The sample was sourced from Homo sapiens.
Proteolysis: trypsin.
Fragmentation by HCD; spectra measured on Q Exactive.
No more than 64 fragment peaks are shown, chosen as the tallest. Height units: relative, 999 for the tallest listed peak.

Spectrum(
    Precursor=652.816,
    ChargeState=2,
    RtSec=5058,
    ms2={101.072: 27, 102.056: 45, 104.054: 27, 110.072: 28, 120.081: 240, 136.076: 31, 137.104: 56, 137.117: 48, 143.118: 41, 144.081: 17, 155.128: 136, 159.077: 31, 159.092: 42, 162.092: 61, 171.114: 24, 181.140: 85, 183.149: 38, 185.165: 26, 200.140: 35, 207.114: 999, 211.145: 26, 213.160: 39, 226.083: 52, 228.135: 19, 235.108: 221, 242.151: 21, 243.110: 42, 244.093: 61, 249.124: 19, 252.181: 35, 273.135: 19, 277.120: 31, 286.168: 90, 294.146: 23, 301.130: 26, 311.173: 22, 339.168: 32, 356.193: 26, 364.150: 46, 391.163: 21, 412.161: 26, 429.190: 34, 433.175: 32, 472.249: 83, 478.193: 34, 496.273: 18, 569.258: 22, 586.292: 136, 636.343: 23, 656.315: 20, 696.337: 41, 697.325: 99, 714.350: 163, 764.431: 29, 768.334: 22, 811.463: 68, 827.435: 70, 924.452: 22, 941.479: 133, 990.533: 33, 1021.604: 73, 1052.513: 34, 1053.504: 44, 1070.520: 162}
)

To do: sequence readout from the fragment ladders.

The 2+ precursor ion, m/z 652.816, has neutral mass 1303.617 Da.

y fragments, read from the C-terminus, starting with one water and one proton (19.018):
y1 155.128: +136.110 = K(+8.01)
y2 286.168: +131.040 = M
y3 472.249: +186.081 = W
y4 586.292: +114.043 = N
y5 714.350: +128.058 = Q
y6 827.435: +113.085 = L/I
y7 941.479: +114.044 = N
y8 1070.520: +129.041 = E
Remainder from the last y ion to MH+: 234.10 = possibly A + Y, or F + S, or H + P

b series read N-terminus first; origin at a proton (1.007):
b2 235.108: +234.101 = possibly A + Y, or F + S, or H + P
b3 364.150: +129.042 = E
b4 478.193: +114.043 = N

Partial sequence: <gap 234.101>ENLQNWMK(+8.01). Mass does not tell L from I, so L stands for either.

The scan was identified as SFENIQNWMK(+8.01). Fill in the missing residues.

SF weighs 234.100, for the gap of 234.101.
Whole peptide: calculated 1303.611 Da, measured 1303.617.

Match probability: 99%
Labelled peaks: 207.114 = a2; 120.081 = imm(F); 235.108 = b2; 714.350 = y5; 1070.520 = y8; 155.128 = y1; 586.292 = y4; 941.479 = y7; 697.325 = y5-NH3; 286.168 = y2; 472.249 = y3; 827.435 = y6; 244.093 = internal EN; 226.083 = internal EN-H2O; 137.117 = y1-H2O; 364.150 = b3; 102.056 = imm(E); 1053.504 = y8-NH3; 159.092 = imm(W); 243.110 = internal QN; 200.140 = internal NI-CO; 478.193 = b4; 1052.513 = y8-H2O; 429.190 = internal QNW; 277.120 = internal FE; 101.072 = imm(Q); 104.054 = imm(M); 301.130 = internal NW; 356.193 = internal NIQ; 924.452 = y7-NH3; 391.163 = internal FEN; 242.151 = internal IQ; 249.124 = internal FE-CO; 273.135 = internal NW-CO; 228.135 = internal NI